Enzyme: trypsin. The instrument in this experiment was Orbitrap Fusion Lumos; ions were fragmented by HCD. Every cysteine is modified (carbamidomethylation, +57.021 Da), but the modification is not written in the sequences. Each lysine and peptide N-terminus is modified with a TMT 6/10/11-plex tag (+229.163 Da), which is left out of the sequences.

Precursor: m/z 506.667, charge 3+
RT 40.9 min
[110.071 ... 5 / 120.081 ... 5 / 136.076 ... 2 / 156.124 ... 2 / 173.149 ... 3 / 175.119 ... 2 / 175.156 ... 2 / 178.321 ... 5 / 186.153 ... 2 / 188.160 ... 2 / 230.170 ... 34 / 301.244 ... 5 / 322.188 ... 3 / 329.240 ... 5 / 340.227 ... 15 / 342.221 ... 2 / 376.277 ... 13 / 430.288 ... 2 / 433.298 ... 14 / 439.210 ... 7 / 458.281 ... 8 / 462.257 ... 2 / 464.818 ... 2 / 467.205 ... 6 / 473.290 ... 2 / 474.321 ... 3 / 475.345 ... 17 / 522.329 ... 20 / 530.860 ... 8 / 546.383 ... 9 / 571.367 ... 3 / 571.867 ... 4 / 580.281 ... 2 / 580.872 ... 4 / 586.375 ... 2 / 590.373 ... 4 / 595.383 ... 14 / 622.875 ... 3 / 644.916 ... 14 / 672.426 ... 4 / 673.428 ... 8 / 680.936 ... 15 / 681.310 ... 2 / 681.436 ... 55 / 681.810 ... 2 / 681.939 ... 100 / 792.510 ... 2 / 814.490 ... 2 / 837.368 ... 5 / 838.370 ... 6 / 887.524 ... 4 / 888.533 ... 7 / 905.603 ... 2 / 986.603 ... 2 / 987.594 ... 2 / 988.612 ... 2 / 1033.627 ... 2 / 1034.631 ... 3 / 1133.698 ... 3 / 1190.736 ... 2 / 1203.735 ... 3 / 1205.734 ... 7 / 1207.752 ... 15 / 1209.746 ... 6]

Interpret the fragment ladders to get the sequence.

Neutral precursor mass: 1516.979 Da, from m/z 506.667 at charge 3+.

Series: y; read from: C-terminus; start: water plus a proton (19.018):
y1 376.277: +357.259 = K(+229.16)
y2 475.345: +99.068 = V
y3 590.373: +115.028 = D
Gap from the last y ion to MH+: 927.61 = a stretch of undetermined residues

The b series goes from the N-terminus, and its starting value is a proton (1.007):
b1 329.240: +328.233 = V with the terminal +229.16
b2 458.281: +129.041 = E
b3 571.367: +113.086 = L/I

From b 571.367, y 590.373 and the neutral mass: 357.25 = K(+229.16)

The match is the peptide VEIKDVK. Its calculated mass is 1516.980 Da. The steps do not tell L from I, so the letters chosen there are not shown by the ladders.

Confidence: 99%
Assignments:
230.170 whole tag
522.329 b5^2
475.345 y2
595.383 y6^2
376.277 y1
530.860 y5^2
458.281 b2
301.244 a1
329.240 b1
571.867 b6^2
590.373 y3
474.321 y4^2
571.367 b3
586.375 y6-18^2
464.818 b4^2
430.288 a2